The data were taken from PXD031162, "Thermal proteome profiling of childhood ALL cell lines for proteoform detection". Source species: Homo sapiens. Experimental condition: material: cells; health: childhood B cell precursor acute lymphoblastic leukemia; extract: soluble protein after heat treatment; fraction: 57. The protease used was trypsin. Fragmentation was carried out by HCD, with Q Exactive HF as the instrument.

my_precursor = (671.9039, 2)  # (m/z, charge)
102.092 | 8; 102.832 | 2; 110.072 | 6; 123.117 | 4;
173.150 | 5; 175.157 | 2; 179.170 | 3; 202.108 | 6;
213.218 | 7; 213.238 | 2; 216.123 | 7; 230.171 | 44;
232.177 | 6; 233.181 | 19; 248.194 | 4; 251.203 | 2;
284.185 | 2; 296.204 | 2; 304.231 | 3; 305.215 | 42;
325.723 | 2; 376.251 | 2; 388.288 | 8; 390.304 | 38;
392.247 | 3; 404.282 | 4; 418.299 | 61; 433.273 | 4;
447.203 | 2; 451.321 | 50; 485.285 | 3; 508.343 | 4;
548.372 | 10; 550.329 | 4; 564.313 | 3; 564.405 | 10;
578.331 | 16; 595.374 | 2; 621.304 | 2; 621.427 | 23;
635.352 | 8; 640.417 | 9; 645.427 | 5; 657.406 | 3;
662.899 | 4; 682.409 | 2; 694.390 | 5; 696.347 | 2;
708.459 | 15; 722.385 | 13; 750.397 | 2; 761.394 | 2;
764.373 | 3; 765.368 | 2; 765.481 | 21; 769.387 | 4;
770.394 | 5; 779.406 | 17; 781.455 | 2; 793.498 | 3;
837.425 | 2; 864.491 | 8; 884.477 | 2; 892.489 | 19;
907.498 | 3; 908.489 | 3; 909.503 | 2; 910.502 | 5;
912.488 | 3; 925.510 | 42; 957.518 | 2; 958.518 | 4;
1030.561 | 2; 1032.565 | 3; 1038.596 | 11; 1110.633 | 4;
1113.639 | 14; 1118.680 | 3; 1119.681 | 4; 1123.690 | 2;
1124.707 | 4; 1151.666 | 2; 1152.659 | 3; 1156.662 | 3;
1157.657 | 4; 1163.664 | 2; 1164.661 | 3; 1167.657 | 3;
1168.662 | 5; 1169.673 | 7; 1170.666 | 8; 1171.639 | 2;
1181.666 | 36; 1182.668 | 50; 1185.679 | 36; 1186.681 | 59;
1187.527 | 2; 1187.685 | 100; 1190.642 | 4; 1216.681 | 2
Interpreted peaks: b1 418.299, y1 451.321, y6 925.510, cleaved tag 305.215, a1 390.304, y3 621.427, y5 765.481, b6 892.489, b5 779.406, b2 578.331, y4 708.459, b4 722.385, y2 564.405, b3 635.352, a6 864.491, a4 694.390, prec-H2O²⁺ 662.899, y6-H2O 907.498, y6-NH3 908.489, b5-H2O 761.394
Proposed peptide: [+304.2071]-IC[+57.0215]GSGLK[+304.2071] (99%)
Mods: a TMTpro tag on the N-terminus, carbamidomethylation on C2 and a TMTpro tag on K7; Formula: C46[13C]14H105N11[15N]4O16S; Monoisotopic mass: 1341.7936 Da; Intensity explained: 39%; Bonds covered: 6 of 6; Protein match: Acetyl-CoA acetyltransferase, cytosolic (ACAT2, Q9BWD1); Residues: 91-97; Neutral mass: 1341.793 Da; Termini: one end was not made by the enzyme